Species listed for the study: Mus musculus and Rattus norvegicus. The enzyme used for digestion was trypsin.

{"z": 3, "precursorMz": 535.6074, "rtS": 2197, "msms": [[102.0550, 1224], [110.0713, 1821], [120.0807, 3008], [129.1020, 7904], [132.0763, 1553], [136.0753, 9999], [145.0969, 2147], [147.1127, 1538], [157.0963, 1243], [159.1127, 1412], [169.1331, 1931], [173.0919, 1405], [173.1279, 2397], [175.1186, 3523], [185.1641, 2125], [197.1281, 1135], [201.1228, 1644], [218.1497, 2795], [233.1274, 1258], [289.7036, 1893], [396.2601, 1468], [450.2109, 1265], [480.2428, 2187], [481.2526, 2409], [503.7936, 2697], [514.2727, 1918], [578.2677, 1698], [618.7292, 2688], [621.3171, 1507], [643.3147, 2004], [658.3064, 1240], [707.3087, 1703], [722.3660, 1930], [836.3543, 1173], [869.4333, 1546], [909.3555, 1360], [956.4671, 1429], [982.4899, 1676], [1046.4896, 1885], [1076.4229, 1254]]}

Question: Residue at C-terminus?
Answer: R, that is, arginine.

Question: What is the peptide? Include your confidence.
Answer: YPVKAPLEEQQM(+15.99)R (99%)

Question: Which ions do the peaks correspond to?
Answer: 102.0550 = E immonium, 136.0753 = Y immonium, 175.1186 = y1, 233.1274 = a2, 396.2601 = internal PVKA, 450.2109 = y3, 481.2526 = y12³⁺, 514.2727 = b9²⁺, 578.2677 = y4, 643.3147 = y5-CH4SO, 707.3087 = y5, 836.3543 = y6, 982.4899 = y8-CH4SO, 1046.4896 = y8
Likely also present: ISFTGSTATGK [z=2] - 147.1127 = y1, 201.1228 = b2, 621.3171 = y7, 722.3660 = y8, 869.4333 = y9, 956.4671 = y10